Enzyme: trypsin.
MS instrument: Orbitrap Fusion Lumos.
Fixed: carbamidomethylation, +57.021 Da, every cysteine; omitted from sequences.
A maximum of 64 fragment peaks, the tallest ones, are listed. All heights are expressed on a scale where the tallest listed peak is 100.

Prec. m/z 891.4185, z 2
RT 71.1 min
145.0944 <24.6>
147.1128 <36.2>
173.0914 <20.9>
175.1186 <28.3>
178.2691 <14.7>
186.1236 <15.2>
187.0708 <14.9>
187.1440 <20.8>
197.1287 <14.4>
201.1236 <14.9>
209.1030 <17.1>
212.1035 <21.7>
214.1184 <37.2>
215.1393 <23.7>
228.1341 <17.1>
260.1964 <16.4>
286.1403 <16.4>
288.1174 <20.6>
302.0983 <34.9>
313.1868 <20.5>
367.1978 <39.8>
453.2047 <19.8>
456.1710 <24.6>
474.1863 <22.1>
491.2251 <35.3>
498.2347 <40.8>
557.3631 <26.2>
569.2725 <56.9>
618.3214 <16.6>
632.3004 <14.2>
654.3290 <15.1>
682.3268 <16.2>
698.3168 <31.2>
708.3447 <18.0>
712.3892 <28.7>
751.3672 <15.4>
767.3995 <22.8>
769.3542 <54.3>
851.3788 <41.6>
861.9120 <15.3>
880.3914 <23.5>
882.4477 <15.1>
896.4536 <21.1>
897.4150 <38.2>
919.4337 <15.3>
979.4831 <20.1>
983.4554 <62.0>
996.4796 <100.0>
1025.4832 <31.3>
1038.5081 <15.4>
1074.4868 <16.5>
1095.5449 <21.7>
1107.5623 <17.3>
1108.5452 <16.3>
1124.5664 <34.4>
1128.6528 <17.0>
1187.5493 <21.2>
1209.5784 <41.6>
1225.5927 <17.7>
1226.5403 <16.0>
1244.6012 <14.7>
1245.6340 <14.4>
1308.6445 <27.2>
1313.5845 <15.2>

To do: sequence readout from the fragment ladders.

The precursor ion (m/z 891.4185, charge 2+) has a neutral mass of 1780.822 Da.

y ions, from the C-terminus, starting at water plus a proton (19.018):
y1 147.1128: +128.0950 = K
y3 367.1978: +220.0850 = possibly G + Y (order not shown)
y4 498.2347: +131.0369 = M
y5 569.2725: +71.0378 = A
y6 698.3168: +129.0443 = E
y7 769.3542: +71.0374 = A
y8 897.4150: +128.0608 = Q
y9 996.4796: +99.0646 = V
y10 1095.5449: +99.0653 = V
y11 1209.5784: +114.0335 = N
y12 1308.6445: +99.0661 = V
MH+ - last y ion: 473.19 = a gap, not read here

The b ions, taken from the N-terminus, build up from a proton (1.007):
b2 173.0914: +172.0841 = possibly A + T (order not shown)
b3 288.1174: +115.0260 = D
b? 474.1863: +186.0689 = possibly W, or A + D, or E + G (order not shown)

Putting the steps together: (172.0841 Da)D(186.0689 Da)VNVVQAEAM(220.0850 Da)K. This is not a full sequence.

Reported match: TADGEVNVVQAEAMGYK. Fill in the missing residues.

172.0841 Da is TA, whose residues add up to 172.085.
186.0689 Da is GE, whose residues add up to 186.064.
220.0850 Da is GY, whose residues add up to 220.085.
Total: 1780.830 Da calculated, 1780.822 Da from the precursor.

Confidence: 99%
Explained peaks: 145.0944 = a2+, 147.1128 = y1+, 173.0914 = b2+, 286.1403 = int GEV, 288.1174 = b3+, 302.0983 = int DGE, 313.1868 = int VNV, 367.1978 = y3+, 456.1710 = b5-H2O+, 474.1863 = b5+, 498.2347 = y4+, 569.2725 = y5+, 698.3168 = y6+, 769.3542 = y7+, 880.3914 = y8-NH3+, 897.4150 = y8+, 996.4796 = y9+, 1095.5449 = y10+, 1209.5784 = y11+, 1308.6445 = y12+